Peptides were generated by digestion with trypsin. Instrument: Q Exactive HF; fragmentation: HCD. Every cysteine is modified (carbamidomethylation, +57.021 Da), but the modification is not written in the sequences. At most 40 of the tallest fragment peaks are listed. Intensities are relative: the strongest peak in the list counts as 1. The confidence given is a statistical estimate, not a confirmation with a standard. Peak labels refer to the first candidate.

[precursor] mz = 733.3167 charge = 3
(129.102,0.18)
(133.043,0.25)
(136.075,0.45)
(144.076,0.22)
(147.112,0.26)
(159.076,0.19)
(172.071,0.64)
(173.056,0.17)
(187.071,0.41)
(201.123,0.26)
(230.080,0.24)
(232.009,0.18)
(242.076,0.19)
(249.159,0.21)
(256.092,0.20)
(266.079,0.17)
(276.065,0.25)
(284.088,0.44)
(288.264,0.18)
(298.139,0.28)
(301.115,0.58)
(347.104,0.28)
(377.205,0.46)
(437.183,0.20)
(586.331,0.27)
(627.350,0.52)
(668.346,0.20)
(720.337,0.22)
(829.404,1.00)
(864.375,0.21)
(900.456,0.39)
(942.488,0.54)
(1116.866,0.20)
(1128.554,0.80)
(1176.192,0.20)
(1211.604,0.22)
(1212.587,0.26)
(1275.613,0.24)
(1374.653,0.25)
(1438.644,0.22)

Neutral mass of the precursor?
The value is 2196.928 Da, the product of (m/z − 1.00728) and 3.

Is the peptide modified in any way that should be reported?
Yes, the peptide is modified: oxidation on M9.

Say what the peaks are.
y1 +K (147.112); y3 +TE (377.205); y5 +HL (627.350); y7 +SD (829.404); y8 +I (942.488); y10 +GE (1128.554); y11 +M[+15.9949] (1275.613); y12 +Y (1438.644); b2 +NG (172.071); b3 +E (301.115); y1-H2O (129.102); y12-CH4SO (1374.653); b3-NH3 (284.088); a2 (144.076); internal GE-CO (159.076); internal GE (187.071); internal IS (201.123); internal DC (276.065); internal ADC (347.104); internal CLY (437.183); C(cam) immonium (133.043); Y immonium (136.075)

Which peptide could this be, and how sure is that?
NGEADCLYM[+15.9949]GEISDHLTEK - 99%